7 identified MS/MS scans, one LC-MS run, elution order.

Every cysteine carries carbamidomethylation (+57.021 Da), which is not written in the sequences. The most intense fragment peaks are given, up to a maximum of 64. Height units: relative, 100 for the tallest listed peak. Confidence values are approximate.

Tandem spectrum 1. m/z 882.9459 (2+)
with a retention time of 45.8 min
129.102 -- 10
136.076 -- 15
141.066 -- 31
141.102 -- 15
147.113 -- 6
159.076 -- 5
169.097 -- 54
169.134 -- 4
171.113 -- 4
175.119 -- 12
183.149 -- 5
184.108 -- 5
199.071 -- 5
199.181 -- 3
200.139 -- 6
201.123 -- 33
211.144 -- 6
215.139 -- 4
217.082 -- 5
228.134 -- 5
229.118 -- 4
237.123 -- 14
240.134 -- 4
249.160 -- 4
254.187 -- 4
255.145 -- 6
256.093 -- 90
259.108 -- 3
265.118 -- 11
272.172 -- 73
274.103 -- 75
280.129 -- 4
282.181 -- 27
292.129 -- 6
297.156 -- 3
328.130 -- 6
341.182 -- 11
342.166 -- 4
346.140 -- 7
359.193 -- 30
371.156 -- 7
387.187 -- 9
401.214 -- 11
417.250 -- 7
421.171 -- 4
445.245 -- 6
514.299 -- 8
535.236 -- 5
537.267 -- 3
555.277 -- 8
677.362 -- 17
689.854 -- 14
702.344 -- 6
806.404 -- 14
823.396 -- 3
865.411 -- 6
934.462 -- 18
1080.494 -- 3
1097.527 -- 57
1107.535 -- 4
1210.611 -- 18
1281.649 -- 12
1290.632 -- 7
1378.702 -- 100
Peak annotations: 175.119 -> y1 +R | 272.172 -> y2 +P | 401.214 -> y3 +E | 514.299 -> y4 +I | 677.362 -> y5 +Y | 806.404 -> y6 +E | 934.462 -> y7 +Q | 1097.527 -> y8 +Y | 1210.611 -> y9 +I | 1281.649 -> y10 +A | 1378.702 -> y11 +P | 689.854 -> y11++ | 159.076 -> b2 +GT | 274.103 -> b3 +D | 387.187 -> b4 +I | 555.277 -> b6 +PA | 255.145 -> y2-NH3 | 1080.494 -> y8-NH3 | 141.066 -> b2-H2O | 256.093 -> b3-H2O | 537.267 -> b6-H2O | 359.193 -> a4 | 141.102 -> int. PA-CO | 169.097 -> int. PA | 183.149 -> int. IP-CO | 199.071 -> int. TD-H2O | 201.123 -> int. DI-CO | 211.144 -> int. IP | 217.082 -> int. TD | 229.118 -> int. DI | 282.181 -> int. IPA | 292.129 -> int. YQ | 421.171 -> int. YQE | 445.245 -> int. PAIY | 702.344 -> int. PAIYQE | 136.076 -> immonium Y
Peptide call: GTDIPAIYQEYIEPR, probability 0.99
Precursor error: +2.4 ppm | Matched intensity: 83% | Source protein: Na(+)-translocating NADH-quinone reductase subunit C (nqrC, B6EIC5) | Order not fixed by the main ion series: G1-T2

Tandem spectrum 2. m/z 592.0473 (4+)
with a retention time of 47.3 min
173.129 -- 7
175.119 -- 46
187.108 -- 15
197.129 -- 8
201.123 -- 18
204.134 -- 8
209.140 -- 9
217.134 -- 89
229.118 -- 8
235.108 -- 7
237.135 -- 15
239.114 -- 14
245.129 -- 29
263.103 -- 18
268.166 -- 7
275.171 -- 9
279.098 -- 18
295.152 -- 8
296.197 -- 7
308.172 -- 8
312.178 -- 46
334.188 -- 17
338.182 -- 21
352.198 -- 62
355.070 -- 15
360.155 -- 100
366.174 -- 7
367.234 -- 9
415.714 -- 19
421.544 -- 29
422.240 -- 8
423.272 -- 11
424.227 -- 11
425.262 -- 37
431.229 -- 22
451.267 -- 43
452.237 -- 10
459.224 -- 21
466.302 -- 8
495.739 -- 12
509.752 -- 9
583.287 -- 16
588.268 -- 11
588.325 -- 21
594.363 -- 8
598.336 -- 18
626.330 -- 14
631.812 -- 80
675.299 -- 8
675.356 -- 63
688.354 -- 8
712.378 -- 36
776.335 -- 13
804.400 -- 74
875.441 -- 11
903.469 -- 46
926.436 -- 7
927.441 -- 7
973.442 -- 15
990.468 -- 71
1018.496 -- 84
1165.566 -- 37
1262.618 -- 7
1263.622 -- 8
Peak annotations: 175.119 -> y1 +R | 312.178 -> y2 +H | 425.262 -> y3 +I | 588.325 -> y4 +Y | 675.356 -> y5 +S | 338.182 -> y5++ | 804.400 -> y6 +E | 903.469 -> y7 +V | 452.237 -> y7++ | 1018.496 -> y8 +D | 509.752 -> y8++ | 1165.566 -> y9 +F | 583.287 -> y9++ | 1262.618 -> y10 +P | 631.812 -> y10++ | 421.544 -> y10+++ | 688.354 -> y11++ +I | 352.198 -> b3 +ITH | 451.267 -> b4 +V | 598.336 -> b5 +F | 712.378 -> b6 +N | 875.441 -> b7 +Y | 990.468 -> b8 +D | 495.739 -> b8++ | 295.152 -> y2-NH3 | 197.129 -> b2-H2O | 334.188 -> b3-H2O | 217.134 -> b4-H2O++ | 973.442 -> b8-NH3 | 423.272 -> a4 | 201.123 -> int. DI-CO | 209.140 -> int. HV-CO | 229.118 -> int. DI | 235.108 -> int. FD-CO | 237.135 -> int. HV | 239.114 -> int. TH | 245.129 -> int. PF | 263.103 -> int. FD | 279.098 -> int. YD | 360.155 -> int. PFD | 459.224 -> int. PFDV | 588.268 -> int. PFDVE | 675.299 -> int. PFDVES | 1263.622 -> y10 isotope
Peptide call: ITHVFNYDIPFDVESYIHR, probability 0.99
Precursor error: +2.6 ppm | Matched intensity: 86% | Source protein: ATP-dependent RNA helicase DeaD (deaD, B6ER63) | Order not fixed by the main ion series: I1-H3

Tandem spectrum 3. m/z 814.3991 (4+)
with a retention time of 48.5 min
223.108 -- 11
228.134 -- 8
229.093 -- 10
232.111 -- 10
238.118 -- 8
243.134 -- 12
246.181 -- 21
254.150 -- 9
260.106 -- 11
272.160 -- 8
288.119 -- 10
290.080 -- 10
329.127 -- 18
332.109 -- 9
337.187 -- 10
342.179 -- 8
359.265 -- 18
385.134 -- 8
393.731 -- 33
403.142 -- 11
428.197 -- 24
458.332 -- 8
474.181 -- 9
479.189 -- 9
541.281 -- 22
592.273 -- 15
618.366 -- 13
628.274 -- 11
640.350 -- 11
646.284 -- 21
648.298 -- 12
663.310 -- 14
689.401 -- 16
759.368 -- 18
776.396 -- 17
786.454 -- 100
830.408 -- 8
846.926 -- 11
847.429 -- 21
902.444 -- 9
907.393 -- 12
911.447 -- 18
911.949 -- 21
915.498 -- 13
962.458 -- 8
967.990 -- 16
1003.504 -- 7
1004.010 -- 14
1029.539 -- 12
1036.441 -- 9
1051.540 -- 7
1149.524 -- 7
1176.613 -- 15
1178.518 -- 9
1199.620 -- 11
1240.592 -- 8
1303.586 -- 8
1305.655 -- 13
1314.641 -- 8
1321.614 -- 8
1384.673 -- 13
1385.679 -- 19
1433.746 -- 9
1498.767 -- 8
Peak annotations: 246.181 -> y2 +VK | 359.265 -> y3 +I | 458.332 -> y4 +V | 618.366 -> y5 +C | 689.401 -> y6 +A | 786.454 -> y7 +P | 393.731 -> y7++ | 915.498 -> y8 +E | 1029.539 -> y9 +N | 1176.613 -> y10 +F | 1305.655 -> y11 +E | 1433.746 -> y12 +K | 846.926 -> y14++ +CV | 911.447 -> y15++ +E | 967.990 -> y16++ +L | 1003.504 -> y17++ +A | 272.160 -> b3 +ALS | 663.310 -> b6 +YNN | 776.396 -> b7 +I | 847.429 -> b8 +A | 962.458 -> b9 +D | 902.444 -> y15-H2O++ | 254.150 -> b3-H2O | 646.284 -> b6-NH3 | 759.368 -> b7-NH3 | 830.408 -> b8-NH3 | 1303.586 -> b13-NH3 | 228.134 -> int. NI | 229.093 -> int. NN | 232.111 -> int. CV-CO | 243.134 -> int. LE | 260.106 -> int. CV | 288.119 -> int. ADT | 290.080 -> int. EC | 329.127 -> int. PAC | 332.109 -> int. DTD | 342.179 -> int. NNI | 428.197 -> int. PACV | 479.189 -> int. SYNN | 541.281 -> int. PACVI | 640.350 -> int. PACVIV | 911.949 -> y15++ isotope | 1004.010 -> y17++ isotope
Peptide call: ALSYNNIADTDAALECVKEFNEPACVIVK, probability 0.99
Precursor error: +1.2 ppm | Matched intensity: 76% | Source protein: Bifunctional purine biosynthesis protein PurH (purH, B6ENA8) | Order not fixed by the main ion series: A1-S3, Y4-N6, T10-A12, C16-V17, V28-K29

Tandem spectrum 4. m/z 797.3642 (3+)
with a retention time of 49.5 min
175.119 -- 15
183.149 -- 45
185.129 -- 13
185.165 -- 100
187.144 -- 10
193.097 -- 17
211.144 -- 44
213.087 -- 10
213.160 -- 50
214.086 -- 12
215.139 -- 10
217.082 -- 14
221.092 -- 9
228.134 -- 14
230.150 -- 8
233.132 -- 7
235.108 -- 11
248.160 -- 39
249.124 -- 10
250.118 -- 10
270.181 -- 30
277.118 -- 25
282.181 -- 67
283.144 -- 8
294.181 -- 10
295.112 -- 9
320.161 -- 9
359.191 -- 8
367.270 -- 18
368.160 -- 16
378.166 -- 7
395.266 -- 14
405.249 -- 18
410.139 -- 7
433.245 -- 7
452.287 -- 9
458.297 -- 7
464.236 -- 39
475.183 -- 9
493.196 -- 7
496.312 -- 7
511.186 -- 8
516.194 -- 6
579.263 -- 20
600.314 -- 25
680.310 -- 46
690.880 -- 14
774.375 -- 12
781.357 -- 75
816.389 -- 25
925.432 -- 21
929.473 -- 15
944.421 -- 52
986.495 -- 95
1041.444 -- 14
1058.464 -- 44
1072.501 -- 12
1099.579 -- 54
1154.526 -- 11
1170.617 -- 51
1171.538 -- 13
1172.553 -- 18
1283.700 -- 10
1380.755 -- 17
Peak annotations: 248.160 -> y2 +TK | 464.236 -> y4 +SE | 579.263 -> y5 +D | 680.310 -> y6 +T | 781.357 -> y7 +T | 944.421 -> y8 +Y | 1058.464 -> y9 +N | 1171.538 -> y10 +L | 213.160 -> b2 +IV | 270.181 -> b3 +G | 433.245 -> b4 +Y | 925.432 -> b8 | 1072.501 -> b9 +F | 230.150 -> y2-H2O | 359.191 -> y3-H2O | 1041.444 -> y9-NH3 | 1154.526 -> y10-NH3 | 185.165 -> a2 | 405.249 -> a4 | 193.097 -> int. GY-CO | 217.082 -> int. TD | 221.092 -> int. GY | 228.134 -> int. LN | 249.124 -> int. FE-CO | 277.118 -> int. FE | 295.112 -> int. FM(+15.99) | 320.161 -> int. VGY | 368.160 -> int. GYF | 378.166 -> int. FET | 410.139 -> int. DFM(+15.99) | 493.196 -> int. FETD | 511.186 -> int. TDFM(+15.99)
Peptide call: IVGYFETDFM(+15.99)LNYTTDSETK, probability 0.99
Precursor error: +1.5 ppm | Matched intensity: 53% | Source protein: Outer membrane protein (VSAL_I1132, B6EJ86) | Order not fixed by the main ion series: I1-V2, F5-D8, S17-E18, T19-K20

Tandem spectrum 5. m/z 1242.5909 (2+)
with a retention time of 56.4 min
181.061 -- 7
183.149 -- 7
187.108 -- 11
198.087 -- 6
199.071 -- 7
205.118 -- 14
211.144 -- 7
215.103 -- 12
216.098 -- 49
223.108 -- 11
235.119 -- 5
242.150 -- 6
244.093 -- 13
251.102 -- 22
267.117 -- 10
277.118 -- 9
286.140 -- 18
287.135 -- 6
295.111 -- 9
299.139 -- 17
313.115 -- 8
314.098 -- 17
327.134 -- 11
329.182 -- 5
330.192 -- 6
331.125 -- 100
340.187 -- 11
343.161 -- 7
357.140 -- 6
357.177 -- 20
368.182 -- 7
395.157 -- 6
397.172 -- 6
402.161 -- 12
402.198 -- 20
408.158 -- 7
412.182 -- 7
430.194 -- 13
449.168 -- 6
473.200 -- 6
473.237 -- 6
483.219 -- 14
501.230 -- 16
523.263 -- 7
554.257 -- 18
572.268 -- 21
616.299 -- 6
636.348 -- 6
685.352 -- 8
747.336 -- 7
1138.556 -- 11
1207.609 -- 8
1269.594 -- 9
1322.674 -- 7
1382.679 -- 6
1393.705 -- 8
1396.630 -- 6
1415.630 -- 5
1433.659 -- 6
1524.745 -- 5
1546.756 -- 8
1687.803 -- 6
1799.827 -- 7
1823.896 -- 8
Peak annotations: 205.118 -> y2 +SV | 368.182 -> y3 +Y | 1799.827 -> y15 | 216.098 -> b2 +SQ | 331.125 -> b3 +D | 430.194 -> b4 +V | 501.230 -> b5 +A | 572.268 -> b6 +A | 685.352 -> b7 +I | 1207.609 -> b12 | 187.108 -> y2-H2O | 1396.630 -> y11-H2O | 198.087 -> b2-H2O | 199.071 -> b2-NH3 | 313.115 -> b3-H2O | 314.098 -> b3-NH3 | 412.182 -> b4-H2O | 483.219 -> b5-H2O | 554.257 -> b6-H2O | 402.198 -> a4 | 473.237 -> a5 | 183.149 -> int. PL-CO | 211.144 -> int. PL | 215.103 -> int. DV | 223.108 -> int. YS-CO | 235.119 -> int. HP | 242.150 -> int. VAA | 244.093 -> int. QD | 251.102 -> int. YS | 267.117 -> int. MY-CO | 277.118 -> int. EF | 286.140 -> int. DVA | 287.135 -> int. NTA | 295.111 -> int. MY | 299.139 -> int. YY-CO | 327.134 -> int. YY | 329.182 -> int. INT | 340.187 -> int. PLE | 343.161 -> int. QDV | 357.177 -> int. DVAA | 408.158 -> int. FEM | 616.299 -> int. PLEFE | 747.336 -> int. PLEFEM
Peptide call: SQDVAAINTAVHPLEFEMYYSV, probability 0.90
Precursor error: -0.3 ppm | Matched intensity: 80% | Source protein: Glutamine synthetase (glnA, B6EGQ9) | Order not fixed by the main ion series: S1-Q2, N8-H12, P13-Y19, S21-V22

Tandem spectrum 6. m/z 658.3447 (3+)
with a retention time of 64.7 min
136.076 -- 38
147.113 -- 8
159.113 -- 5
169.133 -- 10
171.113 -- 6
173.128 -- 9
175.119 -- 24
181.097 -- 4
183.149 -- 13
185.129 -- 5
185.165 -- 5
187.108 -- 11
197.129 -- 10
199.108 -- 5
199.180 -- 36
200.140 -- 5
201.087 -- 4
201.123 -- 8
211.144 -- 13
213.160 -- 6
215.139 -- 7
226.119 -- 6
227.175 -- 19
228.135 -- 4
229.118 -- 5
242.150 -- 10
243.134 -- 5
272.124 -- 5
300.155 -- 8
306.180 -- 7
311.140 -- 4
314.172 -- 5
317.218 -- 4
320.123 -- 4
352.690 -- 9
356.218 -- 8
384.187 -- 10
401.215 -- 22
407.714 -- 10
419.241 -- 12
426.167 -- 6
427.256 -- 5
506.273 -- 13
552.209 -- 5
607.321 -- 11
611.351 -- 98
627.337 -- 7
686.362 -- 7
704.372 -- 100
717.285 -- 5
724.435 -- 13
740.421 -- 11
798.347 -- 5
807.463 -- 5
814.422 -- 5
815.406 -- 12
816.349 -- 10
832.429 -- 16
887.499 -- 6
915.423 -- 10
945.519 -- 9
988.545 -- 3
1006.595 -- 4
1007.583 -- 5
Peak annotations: 175.119 -> y1 +R | 419.241 -> y3 +PF | 506.273 -> y4 +S | 607.321 -> y5 +T | 704.372 -> y6 +P | 352.690 -> y6++ | 832.429 -> y7 +Q | 945.519 -> y8 +L | 187.108 -> b2 +VS | 816.349 -> b7 | 915.423 -> b8 +V | 686.362 -> y6-H2O | 814.422 -> y7-H2O | 815.406 -> y7-NH3 | 407.714 -> y7-H2O++ | 226.119 -> b3-H2O | 798.347 -> b7-H2O | 159.113 -> a2 | 171.113 -> int. PT-CO | 181.097 -> int. PT-H2O | 185.165 -> int. VL-CO | 199.108 -> int. PT | 199.180 -> int. LL-CO | 213.160 -> int. VL | 227.175 -> int. LL | 242.150 -> int. LQ | 311.140 -> int. YF | 320.123 -> int. GFD | 426.167 -> int. FDY | 136.076 -> immonium Y
Peptide call: VSGFDYFVLLQPTSPFR, probability 0.99
Precursor error: +1.4 ppm | Matched intensity: 55% | Source protein: N-acylneuraminate cytidylyltransferase (neuA, B6EHC0) | Order not fixed by the main ion series: V1-S2, G3-F7, P15-F16

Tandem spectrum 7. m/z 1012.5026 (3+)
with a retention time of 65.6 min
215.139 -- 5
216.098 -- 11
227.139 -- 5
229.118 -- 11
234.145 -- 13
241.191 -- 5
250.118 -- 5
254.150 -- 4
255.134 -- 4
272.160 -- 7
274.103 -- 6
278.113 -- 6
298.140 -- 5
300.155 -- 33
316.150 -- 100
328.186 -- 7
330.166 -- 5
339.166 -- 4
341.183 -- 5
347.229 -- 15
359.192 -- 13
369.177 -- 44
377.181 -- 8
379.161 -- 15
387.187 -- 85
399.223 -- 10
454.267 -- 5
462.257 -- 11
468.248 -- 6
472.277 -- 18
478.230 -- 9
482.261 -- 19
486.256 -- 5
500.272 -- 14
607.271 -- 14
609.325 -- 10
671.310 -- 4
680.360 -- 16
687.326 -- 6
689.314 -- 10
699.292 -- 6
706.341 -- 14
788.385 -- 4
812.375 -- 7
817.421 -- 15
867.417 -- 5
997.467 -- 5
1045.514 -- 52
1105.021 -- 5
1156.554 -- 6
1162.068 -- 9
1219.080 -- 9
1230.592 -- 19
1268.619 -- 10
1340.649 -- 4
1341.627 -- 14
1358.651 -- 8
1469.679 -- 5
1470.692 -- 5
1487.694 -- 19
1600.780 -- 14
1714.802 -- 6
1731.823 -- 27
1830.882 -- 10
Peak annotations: 234.145 -> y2 +SK | 347.229 -> y3 +L | 462.257 -> y4 +D | 609.325 -> y5 +F | 680.360 -> y6 +A | 817.421 -> y7 +H | 1045.514 -> y9 +PM | 1230.592 -> y11 +GQ | 1358.651 -> y12 +Q | 1487.694 -> y13 +E | 1600.780 -> y14 +L | 1731.823 -> y15 +M | 1830.882 -> y16 +V | 1105.021 -> y19++ +TNY | 1219.080 -> y21++ +DI | 1268.619 -> y22++ +V | 316.150 -> b3 +SID | 387.187 -> b4 +A | 500.272 -> b5 +I | 1156.554 -> y10-NH3 | 1340.649 -> y12-H2O | 1341.627 -> y12-NH3 | 671.310 -> y12-NH3++ | 1469.679 -> y13-H2O | 1714.802 -> y15-NH3 | 298.140 -> b3-H2O | 369.177 -> b4-H2O | 482.261 -> b5-H2O | 359.192 -> a4 | 472.277 -> a5 | 215.139 -> int. IT | 216.098 -> int. TN | 229.118 -> int. ID | 250.118 -> int. NY-CO | 278.113 -> int. NY | 300.155 -> int. IDA | 328.186 -> int. IVD | 330.166 -> int. DIT | 377.181 -> int. NYV | 379.161 -> int. TNY | 399.223 -> int. DAIV | 478.230 -> int. TNYV | 699.292 -> int. PMHAFD | 1470.692 -> y13-H2O isotope
Peptide call: SIDAIVDITNYVMLEQGQPMHAFDLSK, probability 0.99
Precursor error: +2.6 ppm | Matched intensity: 85% | Source protein: Phenylalanine--tRNA ligase beta subunit (pheT, B6EN07) | Order not fixed by the main ion series: S1-D3, D7-I8, T9-Y11, G17-Q18, P19-M20, S26-K27

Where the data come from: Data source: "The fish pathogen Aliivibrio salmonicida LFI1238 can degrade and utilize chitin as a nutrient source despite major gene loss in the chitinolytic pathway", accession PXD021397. The sample under study is from Aliivibrio salmonicida LFI1238. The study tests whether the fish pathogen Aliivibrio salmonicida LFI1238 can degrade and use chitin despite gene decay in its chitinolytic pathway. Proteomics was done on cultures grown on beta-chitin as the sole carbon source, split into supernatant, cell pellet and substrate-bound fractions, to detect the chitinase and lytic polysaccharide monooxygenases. Conditions of this sample: strain: LFI1238; medium: minimal medium with 1% beta-chitin as sole carbon source; time: mid-exponential phase. Proteolysis was carried out with trypsin. MS2 spectra: HCD, acquired on Q Exactive.